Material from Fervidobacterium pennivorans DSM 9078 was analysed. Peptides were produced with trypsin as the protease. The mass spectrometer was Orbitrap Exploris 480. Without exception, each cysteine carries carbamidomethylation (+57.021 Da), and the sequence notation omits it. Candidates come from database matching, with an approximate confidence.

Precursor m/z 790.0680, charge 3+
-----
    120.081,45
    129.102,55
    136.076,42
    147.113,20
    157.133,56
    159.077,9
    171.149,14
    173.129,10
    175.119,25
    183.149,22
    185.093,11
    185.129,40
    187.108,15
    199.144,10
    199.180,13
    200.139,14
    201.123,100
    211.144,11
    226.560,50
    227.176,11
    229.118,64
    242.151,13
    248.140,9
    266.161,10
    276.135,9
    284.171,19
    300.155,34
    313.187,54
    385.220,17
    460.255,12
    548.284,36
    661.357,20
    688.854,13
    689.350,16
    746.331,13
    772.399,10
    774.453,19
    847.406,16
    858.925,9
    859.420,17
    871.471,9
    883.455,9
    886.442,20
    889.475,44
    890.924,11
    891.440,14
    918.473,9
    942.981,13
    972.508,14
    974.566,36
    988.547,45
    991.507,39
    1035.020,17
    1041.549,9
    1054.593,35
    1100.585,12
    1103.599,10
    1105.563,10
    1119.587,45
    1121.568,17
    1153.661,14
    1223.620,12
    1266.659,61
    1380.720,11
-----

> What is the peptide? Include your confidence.
DLASPIEDDAQLKLIHEMMAK [almost certain, 99%]

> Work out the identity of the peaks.
ion	m/z
y1-H2O	129.10
y1	147.11
y2-H2O	200.14
a2	201.12
b2	229.12
b3	300.16
internal AQL	313.19
y6	746.33
y7	859.42
y15++	886.44
y16++	942.98
y8	972.51
y17++	991.51
y18++	1035.02
y9	1100.59

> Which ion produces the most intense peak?
The peak at m/z 201.123 is a2: the first 2 residues (DL), charge 1+, minus CO.

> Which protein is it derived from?
Diguanylate cyclase (GGDEF) domain-containing protein (Ferpe_0785, H9UBK9), residues 422 to 442.

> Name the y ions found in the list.
y1, y6, y7, y8, y9, y15, y16, y17 and y18.